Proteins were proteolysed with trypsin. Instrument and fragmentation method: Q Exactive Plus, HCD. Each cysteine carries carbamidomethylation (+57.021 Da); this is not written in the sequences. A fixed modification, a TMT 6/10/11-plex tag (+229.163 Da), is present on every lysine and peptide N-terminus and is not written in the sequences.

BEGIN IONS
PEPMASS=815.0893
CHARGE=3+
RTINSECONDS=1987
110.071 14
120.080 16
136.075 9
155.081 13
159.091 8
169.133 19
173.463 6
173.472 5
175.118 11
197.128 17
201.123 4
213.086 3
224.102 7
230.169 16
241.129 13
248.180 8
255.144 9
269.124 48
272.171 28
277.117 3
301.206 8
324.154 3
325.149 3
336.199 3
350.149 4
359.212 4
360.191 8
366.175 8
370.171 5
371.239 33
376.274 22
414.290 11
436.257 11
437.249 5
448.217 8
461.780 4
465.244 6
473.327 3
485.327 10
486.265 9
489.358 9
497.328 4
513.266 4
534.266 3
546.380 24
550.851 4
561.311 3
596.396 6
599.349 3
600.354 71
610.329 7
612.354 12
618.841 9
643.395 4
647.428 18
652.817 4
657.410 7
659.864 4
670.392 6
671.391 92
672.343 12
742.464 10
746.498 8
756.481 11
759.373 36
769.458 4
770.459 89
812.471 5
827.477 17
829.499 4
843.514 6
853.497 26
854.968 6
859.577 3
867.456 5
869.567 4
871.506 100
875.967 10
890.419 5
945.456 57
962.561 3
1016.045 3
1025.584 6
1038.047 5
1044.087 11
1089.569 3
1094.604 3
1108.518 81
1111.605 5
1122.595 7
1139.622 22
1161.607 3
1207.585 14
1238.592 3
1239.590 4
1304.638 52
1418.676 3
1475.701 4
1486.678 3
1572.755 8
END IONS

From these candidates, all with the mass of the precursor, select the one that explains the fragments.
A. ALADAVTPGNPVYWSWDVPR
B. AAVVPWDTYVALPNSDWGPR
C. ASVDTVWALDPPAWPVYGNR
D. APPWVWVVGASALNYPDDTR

It's A: ALADAVTPGNPVYWSWDVPR. Match counts for b and y ions: 23 for A, 5 for B, 2 for C and 2 for D.

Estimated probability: 0.99
Fragment ions: {"y1+": 175.12, "y2+": 272.17, "y3+": 371.24, "y4+": 486.27, "y5+": 672.34, "y6+": 759.37, "y7+": 945.46, "y8+": 1108.52, "y9+": 1207.59, "y10+": 1304.64, "y10++": 652.82, "y11+": 1418.68, "y12+": 1475.70, "y13+": 1572.76, "b1+": 301.21, "b2+": 414.29, "b3+": 485.33, "b4+": 600.35, "b5+": 671.39, "b6+": 770.46, "b7+": 871.51, "b9+": 1025.58, "b10+": 1139.62, "y2-NH3+": 255.14, "b7-H2O+": 853.50, "b10-NH3+": 1122.60, "a5+": 643.40, "a6+": 742.46, "a7+": 843.51, "int. PG": 155.08, "int. PV-CO": 169.13, "int. PV": 197.13, "int. VT": 201.12, "int. PGN": 269.12, "int. YW": 350.15, "int. PVY": 360.19, "int. PGNP": 366.18, "int. TPGN": 370.17, "int. PGNPV": 465.24, "Y immonium": 136.08, "W immonium": 159.09, "cleaved tag": 230.17}